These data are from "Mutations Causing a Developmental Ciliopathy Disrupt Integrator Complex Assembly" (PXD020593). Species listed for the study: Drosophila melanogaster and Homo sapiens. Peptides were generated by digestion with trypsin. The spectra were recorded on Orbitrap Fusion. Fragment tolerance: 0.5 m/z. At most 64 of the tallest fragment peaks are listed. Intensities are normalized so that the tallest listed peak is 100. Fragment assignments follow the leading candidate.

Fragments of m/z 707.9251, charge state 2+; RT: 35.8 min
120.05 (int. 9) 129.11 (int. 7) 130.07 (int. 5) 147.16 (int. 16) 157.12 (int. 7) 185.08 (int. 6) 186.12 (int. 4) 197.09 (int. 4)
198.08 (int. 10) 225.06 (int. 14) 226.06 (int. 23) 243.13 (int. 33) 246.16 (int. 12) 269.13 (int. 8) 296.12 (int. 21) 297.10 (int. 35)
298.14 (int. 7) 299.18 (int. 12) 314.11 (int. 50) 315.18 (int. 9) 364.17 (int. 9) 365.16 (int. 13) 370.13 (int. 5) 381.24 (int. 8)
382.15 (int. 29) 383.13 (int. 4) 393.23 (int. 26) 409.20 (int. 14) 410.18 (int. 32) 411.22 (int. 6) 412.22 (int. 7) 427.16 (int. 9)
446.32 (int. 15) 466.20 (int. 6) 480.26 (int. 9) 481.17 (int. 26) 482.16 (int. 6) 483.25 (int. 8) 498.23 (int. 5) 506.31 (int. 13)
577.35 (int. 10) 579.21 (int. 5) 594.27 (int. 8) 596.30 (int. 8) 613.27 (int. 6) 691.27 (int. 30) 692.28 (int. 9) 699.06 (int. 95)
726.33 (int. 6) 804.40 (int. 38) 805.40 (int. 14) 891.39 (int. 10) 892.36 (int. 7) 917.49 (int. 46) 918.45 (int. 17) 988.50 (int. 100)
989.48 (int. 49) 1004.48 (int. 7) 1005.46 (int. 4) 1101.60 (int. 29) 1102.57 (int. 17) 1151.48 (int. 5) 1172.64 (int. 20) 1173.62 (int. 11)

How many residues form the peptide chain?
The peptide is 13 residues long.

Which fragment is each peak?
988.50 y9 | 699.06 p-H2O++ | 314.11 b3 | 989.48 y9 13C | 917.49 y8 | 804.40 y7 | 297.10 b3-NH3 | 243.13 b2 | 410.18 b4-NH3 | 691.27 y6 | 1101.60 y10 | 481.17 b5-NH3 | 393.23 y3 | 226.06 b2-NH3 | 296.12 b3-H2O | 1172.64 y11 | 1102.57 y10 13C | 918.45 y8 13C | 147.16 y1 | 225.06 b2-H2O | 409.20 b4-H2O | 805.40 y7 13C | 506.31 y4 | 246.16 y2 | 1173.62 y11 13C | 891.39 b9-H2O | 577.35 y5 | 480.26 b5-H2O | 692.28 y6 13C | 120.05 immonium F | 427.16 b4 | 594.27 b6-NH3 | 129.11 y1-H2O | 1004.48 b10-H2O | 411.22 b4-NH3 13C | 482.16 b5-NH3 13C | 498.23 b5 | 1151.48 b11-H2O

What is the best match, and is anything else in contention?
QNAIALLNALFVK (near certain)

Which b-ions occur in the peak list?
b2, b3, b4 and b5.

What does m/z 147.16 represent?
m/z 147.16, ion y1, the last residue (K), charge 1+.

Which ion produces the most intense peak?
m/z 988.50 represents y9, namely the last 9 residues (ALLNALFVK), charge 1+.

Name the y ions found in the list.
y1, y2, y3, y4, y5, y6, y7, y8, y9, y10 and y11.